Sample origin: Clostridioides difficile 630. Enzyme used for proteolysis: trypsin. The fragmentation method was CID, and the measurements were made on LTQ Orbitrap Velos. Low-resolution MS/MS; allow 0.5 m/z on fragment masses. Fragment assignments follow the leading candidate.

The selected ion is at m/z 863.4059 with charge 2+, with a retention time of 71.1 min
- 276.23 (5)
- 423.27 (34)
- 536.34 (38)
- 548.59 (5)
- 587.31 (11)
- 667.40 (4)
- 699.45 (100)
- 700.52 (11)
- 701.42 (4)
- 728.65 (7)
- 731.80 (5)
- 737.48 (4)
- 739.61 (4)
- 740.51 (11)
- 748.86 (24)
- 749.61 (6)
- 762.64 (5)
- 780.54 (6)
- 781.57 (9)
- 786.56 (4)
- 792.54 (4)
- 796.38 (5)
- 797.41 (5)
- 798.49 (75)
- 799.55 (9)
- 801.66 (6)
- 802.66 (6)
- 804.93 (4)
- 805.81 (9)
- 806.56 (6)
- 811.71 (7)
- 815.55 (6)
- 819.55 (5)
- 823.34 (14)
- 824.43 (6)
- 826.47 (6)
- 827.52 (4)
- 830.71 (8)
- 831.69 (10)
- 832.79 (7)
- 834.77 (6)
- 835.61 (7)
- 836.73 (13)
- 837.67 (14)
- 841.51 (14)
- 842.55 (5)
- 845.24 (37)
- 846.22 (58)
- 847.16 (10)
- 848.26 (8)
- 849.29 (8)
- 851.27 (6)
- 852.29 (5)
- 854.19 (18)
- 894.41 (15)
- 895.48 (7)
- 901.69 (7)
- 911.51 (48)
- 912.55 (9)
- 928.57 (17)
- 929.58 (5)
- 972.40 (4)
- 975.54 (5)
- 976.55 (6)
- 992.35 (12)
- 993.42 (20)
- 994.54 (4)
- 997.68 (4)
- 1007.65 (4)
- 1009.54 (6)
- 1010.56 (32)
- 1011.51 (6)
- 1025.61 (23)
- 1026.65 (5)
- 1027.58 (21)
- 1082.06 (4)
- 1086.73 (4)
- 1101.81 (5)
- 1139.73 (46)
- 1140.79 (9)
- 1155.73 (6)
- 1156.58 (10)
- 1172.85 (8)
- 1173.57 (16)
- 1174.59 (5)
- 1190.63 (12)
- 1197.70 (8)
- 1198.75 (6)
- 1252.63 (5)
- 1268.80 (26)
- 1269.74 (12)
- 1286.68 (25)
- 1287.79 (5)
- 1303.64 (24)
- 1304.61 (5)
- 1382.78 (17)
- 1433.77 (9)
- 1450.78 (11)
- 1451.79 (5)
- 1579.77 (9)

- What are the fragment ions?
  {"276.23": "y2", "423.27": "y3", "536.34": "y4", "699.45": "y5", "798.49": "y6", "911.51": "y7", "1025.61": "y8", "1139.73": "y9", "1268.80": "y10", "1382.78": "y11", "748.86": "y12(2+)", "587.31": "b5", "928.57": "b8", "1027.58": "b9", "1190.63": "b10", "1303.64": "b11", "1450.78": "b12", "1579.77": "b13", "780.54": "y6-H2O", "781.57": "y6-NH3", "1007.65": "y8-H2O", "1009.54": "b9-H2O", "1010.56": "b9-NH3", "1173.57": "b10-NH3", "1286.68": "b11-NH3", "1433.77": "b12-NH3", "700.52": "y5+i", "799.55": "y6+i", "912.55": "y7+i", "929.58": "b8+i", "1011.51": "b9-NH3+i", "1026.65": "y8+i", "1140.79": "y9+i", "1174.59": "b10-NH3+i", "1269.74": "y10+i", "1287.79": "b11-NH3+i", "1304.61": "b11+i", "1451.79": "b12+i"}

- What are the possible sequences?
  DNNNENNIVYLFEK (0.99)

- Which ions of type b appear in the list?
  b5, b8, b9, b10, b11, b12 and b13.

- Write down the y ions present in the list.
  y2, y3, y4, y5, y6, y7, y8, y9, y10, y11 and y12.

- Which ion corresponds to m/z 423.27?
  m/z 423.27 is y3: the last 3 residues (FEK), charge 1+.

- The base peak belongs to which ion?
  The peak at m/z 699.45 is y5: the last 5 residues (YLFEK), charge 1+.